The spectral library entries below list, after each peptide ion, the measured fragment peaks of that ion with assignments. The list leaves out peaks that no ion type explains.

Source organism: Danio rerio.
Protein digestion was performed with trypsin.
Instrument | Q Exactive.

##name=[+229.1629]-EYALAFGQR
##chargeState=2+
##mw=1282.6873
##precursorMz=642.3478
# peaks
	120.0813;42 "immonium F"
	136.0757;14 "immonium Y"
	175.1193;40 "y1"
	230.1704;100 "intact tag"
	331.2180;27 "a1"
	359.2126;15 "b1"
	522.2781;17 "b2"
	593.3133;43 "b3"
	706.3976;29 "b4"
	777.4326;38 "b5"
Assignment confidence: 0.99